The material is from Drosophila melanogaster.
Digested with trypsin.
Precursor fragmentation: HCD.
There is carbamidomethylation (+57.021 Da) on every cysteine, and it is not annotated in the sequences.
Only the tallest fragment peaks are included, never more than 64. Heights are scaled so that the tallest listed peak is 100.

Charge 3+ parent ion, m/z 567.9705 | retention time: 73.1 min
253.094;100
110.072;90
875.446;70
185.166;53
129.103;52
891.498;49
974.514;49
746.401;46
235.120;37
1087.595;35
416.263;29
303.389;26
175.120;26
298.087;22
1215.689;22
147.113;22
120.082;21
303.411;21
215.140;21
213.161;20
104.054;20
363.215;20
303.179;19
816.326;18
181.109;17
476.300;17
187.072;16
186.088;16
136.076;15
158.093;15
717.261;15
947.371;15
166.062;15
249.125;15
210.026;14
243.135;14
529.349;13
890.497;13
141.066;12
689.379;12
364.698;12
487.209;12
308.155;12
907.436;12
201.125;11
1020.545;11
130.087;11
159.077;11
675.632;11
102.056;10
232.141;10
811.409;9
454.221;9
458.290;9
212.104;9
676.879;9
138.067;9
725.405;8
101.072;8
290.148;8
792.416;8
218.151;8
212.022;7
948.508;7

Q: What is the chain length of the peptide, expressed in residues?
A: Number of residues: 15.

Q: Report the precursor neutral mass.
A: 1700.890 Da, calculated as (m/z − 1.00728) × 3.

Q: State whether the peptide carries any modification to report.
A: None to report.

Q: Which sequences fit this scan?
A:
1) HDPHKLVEGCLIAGR	secure, 99%

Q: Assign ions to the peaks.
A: b2+ = 253.094, imm(H) = 110.072, y8+ = 875.446, internal LV-CO = 185.166, y9+ = 974.514, y7+ = 746.401, internal PH = 235.120, y10+ = 1087.595, y4+ = 416.263, y1+ = 175.120, y11+ = 1215.689, internal LV = 213.161, internal PHK = 363.215, y3+ = 303.179, internal PHKL = 476.300, internal EG = 187.072, y1-NH3+ = 158.093, y5+ = 529.349, y6+ = 689.379, b6++ = 364.698, b4+ = 487.209, b5++ = 308.155, internal EG-CO = 159.077, imm(E) = 102.056, y2+ = 232.141, y12++ = 676.879, y13++ = 725.405

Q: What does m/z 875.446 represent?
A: At m/z 875.446: y8+, corresponding to the last 8 residues (EGCLIAGR), charge 1+.